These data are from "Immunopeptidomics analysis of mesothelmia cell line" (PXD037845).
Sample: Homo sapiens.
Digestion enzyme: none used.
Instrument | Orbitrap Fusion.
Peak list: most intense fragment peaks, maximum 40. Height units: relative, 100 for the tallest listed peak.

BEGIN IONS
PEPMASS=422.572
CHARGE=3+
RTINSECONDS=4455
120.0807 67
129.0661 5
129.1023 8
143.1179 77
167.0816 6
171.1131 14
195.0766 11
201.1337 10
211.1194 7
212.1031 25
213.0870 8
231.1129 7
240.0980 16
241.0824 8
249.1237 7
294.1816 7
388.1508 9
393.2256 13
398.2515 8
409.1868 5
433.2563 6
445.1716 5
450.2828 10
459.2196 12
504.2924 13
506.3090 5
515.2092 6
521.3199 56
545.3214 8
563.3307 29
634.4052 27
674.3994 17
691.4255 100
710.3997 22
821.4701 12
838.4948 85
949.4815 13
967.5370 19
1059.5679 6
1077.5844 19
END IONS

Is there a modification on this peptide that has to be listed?
No, there is none to report.

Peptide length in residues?
11 residues long.

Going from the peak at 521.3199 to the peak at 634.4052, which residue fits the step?
Here the gap is 113.0853, a match for leucine or isoleucine (L/I) with its residue mass of 113.0841.

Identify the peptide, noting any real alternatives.
1) AVQEFGLARFK, probability 99%

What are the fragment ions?
mz,ion
120.0807,F immonium
129.1023,y(1)-H2O
143.1179,a(2)
171.1131,b(2)
294.1816,y(2)
398.2515,int. GLAR
433.2563,y(3)-NH3
450.2828,y(3)
504.2924,y(4)-NH3
521.3199,y(4)
634.4052,y(5)
674.3994,y(6)-NH3
691.4255,y(6)
821.4701,y(7)-NH3
838.4948,y(7)
967.5370,y(8)
1077.5844,y(9)-H2O

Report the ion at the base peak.
m/z 691.4255 is due to y(6), that is, the last 6 residues (GLARFK), charge 1+.